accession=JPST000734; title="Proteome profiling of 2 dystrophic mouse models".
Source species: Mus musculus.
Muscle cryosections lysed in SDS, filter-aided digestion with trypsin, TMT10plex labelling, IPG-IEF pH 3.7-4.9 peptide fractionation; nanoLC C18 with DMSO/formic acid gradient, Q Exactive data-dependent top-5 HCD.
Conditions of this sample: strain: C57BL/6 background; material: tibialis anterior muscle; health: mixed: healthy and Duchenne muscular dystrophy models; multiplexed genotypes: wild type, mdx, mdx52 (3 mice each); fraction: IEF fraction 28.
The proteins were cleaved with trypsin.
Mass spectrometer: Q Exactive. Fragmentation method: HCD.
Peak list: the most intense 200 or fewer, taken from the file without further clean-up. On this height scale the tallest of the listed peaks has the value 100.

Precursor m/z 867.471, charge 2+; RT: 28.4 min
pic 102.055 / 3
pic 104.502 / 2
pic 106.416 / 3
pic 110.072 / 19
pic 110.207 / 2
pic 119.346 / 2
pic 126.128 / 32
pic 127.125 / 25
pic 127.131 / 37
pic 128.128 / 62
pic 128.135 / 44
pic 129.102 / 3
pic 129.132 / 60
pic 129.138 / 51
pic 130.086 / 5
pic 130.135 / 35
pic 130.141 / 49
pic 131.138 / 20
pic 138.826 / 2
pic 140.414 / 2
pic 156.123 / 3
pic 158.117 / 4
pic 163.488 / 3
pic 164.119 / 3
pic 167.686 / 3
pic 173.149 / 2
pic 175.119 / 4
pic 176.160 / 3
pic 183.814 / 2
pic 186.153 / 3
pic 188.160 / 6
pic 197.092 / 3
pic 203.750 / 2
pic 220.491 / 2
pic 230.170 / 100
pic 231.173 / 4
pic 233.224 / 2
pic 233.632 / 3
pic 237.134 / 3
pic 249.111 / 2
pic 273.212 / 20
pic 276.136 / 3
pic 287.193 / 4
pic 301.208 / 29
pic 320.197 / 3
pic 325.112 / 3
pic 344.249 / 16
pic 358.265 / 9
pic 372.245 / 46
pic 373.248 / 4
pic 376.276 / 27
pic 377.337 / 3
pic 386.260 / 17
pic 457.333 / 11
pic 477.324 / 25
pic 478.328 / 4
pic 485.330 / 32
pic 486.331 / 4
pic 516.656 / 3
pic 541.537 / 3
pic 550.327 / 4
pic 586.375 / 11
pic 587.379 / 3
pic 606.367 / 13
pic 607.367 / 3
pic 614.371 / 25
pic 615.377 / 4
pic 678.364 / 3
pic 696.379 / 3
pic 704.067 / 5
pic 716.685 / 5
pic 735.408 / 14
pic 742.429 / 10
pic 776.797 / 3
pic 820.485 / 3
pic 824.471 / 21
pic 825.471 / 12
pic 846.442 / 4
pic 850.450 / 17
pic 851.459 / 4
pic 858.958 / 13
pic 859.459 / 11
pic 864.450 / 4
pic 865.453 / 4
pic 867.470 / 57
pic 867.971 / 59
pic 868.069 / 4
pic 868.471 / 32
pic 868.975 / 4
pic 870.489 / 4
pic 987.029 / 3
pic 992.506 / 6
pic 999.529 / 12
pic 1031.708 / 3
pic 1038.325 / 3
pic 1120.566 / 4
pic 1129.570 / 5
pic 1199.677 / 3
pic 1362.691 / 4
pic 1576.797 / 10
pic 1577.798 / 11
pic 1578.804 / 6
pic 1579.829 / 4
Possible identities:
1. [+229.1629]-AALEQQEEETK[+229.1629] (99%)
Mods: a TMT 6/10/11-plex tag on the N-terminus and a TMT 6/10/11-plex tag on K11 | Formula: C68[13C]8H126N16[15N]2O27 | Matched intensity: 80% | Backbone bonds with an ion: 10 of 10 | Protein: KN motif and ankyrin repeat domain-containing protein 4 (Kank4, Q6P9J5) | Protein positions: 371-381 | Protein's organism: Mus musculus | Precursor neutral mass: 1732.927 Da | Order not fixed by the main ion series: none
Fragment ions:
102.055 → Imm-E
126.128 → reporter
127.125 → reporter
127.131 → reporter
128.128 → reporter
128.135 → reporter
129.132 → reporter
129.138 → reporter
130.135 → reporter
130.141 → reporter
131.138 → reporter
230.170 → tag ion
231.173 → tag ion 13C
273.212 → a1
301.208 → b1
344.249 → a2
358.265 → y1-H2O
372.245 → b2
373.248 → b2 13C
376.276 → y1
457.333 → a3
477.324 → y2
478.328 → y2 13C
485.330 → b3
486.331 → b3 13C
586.375 → a4
587.379 → a4 13C
606.367 → y3
607.367 → y3 13C
614.371 → b4
615.377 → b4 13C
735.408 → y4
742.429 → b5
846.442 → y5-H2O
858.958 → precursor-NH3++
859.459 → precursor-NH3++ 13C
864.450 → y5
865.453 → y5 13C
867.470 → precursor++
867.971 → precursor++ 13C
868.471 → precursor++ 13C2
868.975 → precursor++ 13C3
870.489 → b6
992.506 → y6
999.529 → b7
1120.566 → y7
1362.691 → y9